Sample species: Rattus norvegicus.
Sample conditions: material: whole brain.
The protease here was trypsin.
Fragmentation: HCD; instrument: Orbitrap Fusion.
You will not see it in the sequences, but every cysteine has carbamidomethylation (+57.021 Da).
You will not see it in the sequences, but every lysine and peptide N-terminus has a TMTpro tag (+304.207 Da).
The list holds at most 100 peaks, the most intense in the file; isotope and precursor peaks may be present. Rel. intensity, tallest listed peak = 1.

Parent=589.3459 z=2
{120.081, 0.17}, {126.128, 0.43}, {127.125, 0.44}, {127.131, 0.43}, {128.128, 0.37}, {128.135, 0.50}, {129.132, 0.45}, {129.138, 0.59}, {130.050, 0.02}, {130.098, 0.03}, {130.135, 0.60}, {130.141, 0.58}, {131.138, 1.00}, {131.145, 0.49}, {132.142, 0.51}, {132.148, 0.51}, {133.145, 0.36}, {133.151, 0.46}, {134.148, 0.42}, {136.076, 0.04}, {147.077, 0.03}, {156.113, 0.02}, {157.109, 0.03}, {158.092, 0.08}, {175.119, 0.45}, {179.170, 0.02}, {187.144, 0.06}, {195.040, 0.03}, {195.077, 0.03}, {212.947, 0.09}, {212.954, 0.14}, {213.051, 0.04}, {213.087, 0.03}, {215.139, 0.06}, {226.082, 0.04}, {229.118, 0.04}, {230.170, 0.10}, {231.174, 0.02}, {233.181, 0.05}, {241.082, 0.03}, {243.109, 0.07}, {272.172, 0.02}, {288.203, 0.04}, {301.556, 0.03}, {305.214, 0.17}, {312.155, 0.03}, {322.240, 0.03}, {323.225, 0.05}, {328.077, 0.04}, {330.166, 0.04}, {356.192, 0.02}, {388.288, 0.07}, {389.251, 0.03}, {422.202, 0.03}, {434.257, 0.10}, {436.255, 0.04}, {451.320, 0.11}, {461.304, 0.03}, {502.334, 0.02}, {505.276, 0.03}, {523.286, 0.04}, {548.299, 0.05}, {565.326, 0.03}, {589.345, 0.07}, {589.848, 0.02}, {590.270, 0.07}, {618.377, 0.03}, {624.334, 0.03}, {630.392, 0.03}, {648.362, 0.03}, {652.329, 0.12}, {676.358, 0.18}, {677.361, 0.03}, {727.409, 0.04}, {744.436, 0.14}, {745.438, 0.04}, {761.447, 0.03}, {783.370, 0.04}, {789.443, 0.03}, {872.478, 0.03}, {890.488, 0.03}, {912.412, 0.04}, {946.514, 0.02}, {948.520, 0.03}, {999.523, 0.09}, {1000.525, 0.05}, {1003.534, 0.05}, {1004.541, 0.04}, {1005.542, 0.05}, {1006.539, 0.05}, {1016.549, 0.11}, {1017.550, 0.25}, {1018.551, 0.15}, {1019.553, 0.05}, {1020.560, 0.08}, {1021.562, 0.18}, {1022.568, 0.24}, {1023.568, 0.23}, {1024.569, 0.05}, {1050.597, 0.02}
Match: ENQITIR
Match confidence: 99%
PTMs: only the fixed ones
Theoretical neutral mass: 1176.6787 Da
Error: -1.3 ppm
Explained intensity: 72%
Cleavages seen: 6 of 6
Measured neutral mass: 1176.677 Da
Fragment assignments: 126.128 reporter ion | 127.125 reporter ion | 127.131 reporter ion | 128.128 reporter ion | 128.135 reporter ion | 129.132 reporter ion | 129.138 reporter ion | 130.135 reporter ion | 130.141 reporter ion | 131.138 reporter ion | 131.145 reporter ion | 132.142 reporter ion | 132.148 reporter ion | 133.145 reporter ion | 133.151 reporter ion | 134.148 reporter ion | 157.109 y1-H2O | 158.092 y1-NH3 | 175.119 y1 | 288.203 y2 | 305.214 cleaved tag | 356.192 NQI internal | 389.251 y3 | 434.257 b1 | 502.334 y4 | 548.299 b2 | 589.345 p^2+ | 589.848 p^2+ iso1 | 630.392 y5 | 648.362 a3 | 676.358 b3 | 677.361 b3 iso1 | 727.409 y6-NH3 | 744.436 y6 | 745.438 y6 iso1 | 761.447 a4 | 789.443 b4 | 872.478 b5-H2O | 890.488 b5